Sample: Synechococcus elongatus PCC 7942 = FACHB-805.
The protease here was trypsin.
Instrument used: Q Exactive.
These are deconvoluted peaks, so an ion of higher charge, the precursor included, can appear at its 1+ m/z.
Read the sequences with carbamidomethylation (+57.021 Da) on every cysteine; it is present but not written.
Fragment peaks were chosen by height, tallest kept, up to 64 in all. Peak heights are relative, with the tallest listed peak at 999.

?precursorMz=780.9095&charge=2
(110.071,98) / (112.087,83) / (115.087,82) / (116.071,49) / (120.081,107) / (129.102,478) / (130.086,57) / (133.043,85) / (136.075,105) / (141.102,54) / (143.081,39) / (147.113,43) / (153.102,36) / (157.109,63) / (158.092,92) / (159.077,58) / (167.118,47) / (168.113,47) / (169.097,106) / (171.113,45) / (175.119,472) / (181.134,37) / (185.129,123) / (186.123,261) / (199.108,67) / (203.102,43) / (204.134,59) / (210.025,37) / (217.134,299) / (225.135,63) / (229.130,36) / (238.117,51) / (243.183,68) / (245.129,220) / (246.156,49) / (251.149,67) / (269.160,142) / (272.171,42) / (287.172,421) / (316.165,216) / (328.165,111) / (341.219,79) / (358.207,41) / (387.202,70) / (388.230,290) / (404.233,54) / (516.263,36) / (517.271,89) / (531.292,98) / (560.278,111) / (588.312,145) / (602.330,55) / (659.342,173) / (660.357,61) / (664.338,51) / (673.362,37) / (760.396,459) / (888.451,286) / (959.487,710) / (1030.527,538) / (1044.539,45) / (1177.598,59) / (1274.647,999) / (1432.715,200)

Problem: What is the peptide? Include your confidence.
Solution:
* KGTPFAAQTAAEAAAR, 0.99

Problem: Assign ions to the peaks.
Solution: 175.119: y1; 246.156: y2; 388.230: y4; 517.271: y5; 588.312: y6; 659.342: y7; 760.396: y8; 888.451: y9; 959.487: y10; 1030.527: y11; 1177.598: y12; 1274.647: y13; 1432.715: y15; 186.123: b2; 287.172: b3; 531.292: b5; 602.330: b6; 673.362: b7; 1044.539: b11; 157.109: y1-H2O; 158.092: y1-NH3; 229.130: y2-NH3; 168.113: b2-H2O; 169.097: b2-NH3; 269.160: b3-H2O; 115.087: int AA-CO; 143.081: int AA; 159.077: int GT; 171.113: int TP-CO; 199.108: int TP; 217.134: int PF-CO; 245.129: int PF; 316.165: int PFA; 387.202: int PFAA; 112.087: imm. R-NH3; 120.081: imm. F

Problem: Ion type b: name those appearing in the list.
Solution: b2, b3, b5, b6, b7 and b11.

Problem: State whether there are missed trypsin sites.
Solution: Yes, 1; the enzyme did not cut after K1.

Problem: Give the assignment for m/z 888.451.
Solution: m/z 888.451 represents y9, namely the last 9 residues (QTAAEAAAR), charge 1+.